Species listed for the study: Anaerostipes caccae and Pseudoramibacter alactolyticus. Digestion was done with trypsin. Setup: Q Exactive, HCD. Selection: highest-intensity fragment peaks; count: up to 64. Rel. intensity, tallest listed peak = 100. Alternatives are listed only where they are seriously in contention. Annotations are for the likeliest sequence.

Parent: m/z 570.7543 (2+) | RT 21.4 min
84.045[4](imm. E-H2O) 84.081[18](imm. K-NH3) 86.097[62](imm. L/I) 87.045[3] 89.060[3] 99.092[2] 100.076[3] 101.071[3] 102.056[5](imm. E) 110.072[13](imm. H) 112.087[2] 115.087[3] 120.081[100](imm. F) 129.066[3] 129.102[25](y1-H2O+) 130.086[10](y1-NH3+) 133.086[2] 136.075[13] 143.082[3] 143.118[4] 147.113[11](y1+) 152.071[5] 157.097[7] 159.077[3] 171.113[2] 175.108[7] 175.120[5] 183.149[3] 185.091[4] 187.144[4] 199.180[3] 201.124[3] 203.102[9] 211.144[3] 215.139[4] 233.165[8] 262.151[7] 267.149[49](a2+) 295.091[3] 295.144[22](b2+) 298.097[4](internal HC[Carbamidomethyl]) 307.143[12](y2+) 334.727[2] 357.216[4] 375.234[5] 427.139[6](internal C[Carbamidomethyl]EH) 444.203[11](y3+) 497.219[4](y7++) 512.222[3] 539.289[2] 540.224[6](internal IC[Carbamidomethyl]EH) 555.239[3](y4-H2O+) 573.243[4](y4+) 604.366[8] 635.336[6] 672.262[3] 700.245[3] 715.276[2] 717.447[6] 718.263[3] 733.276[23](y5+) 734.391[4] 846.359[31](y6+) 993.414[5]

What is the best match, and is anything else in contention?
FFIC[Carbamidomethyl]EHC[Carbamidomethyl]K
Estimated probability: 0.99

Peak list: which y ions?
y1, y2, y3, y4, y5, y6 and y7.

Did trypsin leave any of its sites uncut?
No missed cleavages.

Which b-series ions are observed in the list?
b2.